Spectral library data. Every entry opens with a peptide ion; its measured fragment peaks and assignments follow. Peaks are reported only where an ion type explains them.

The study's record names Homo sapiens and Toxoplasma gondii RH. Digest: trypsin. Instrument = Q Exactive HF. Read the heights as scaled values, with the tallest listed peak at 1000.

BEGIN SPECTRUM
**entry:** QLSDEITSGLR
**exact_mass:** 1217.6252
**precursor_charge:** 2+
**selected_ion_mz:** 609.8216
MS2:
- 175.1195 (16) <y1>
- 214.1554 (31) <a2>
- 224.1392 (15) <b2-18>
- 245.0772 (11) <internal DE>
- 332.1081 (21) <internal SDE>
- 415.2328 (11) <y4-17>
- 427.1842 (22) <b4-17>
- 432.2584 (47) <y4>
- 533.3047 (230) <y5>
- 555.2411 (29) <b5-18>
- 600.8154 (182) <precursor-18^2>
- 646.3900 (192) <y6>
- 757.4191 (61) <y7-18>
- 775.4318 (274) <y7>
- 890.4589 (182) <y8>
- 959.4724 (38) <y9-18>
- 977.4904 (1000) <y9>
- 1090.5728 (95) <y10>
END SPECTRUM
Match probability: 99%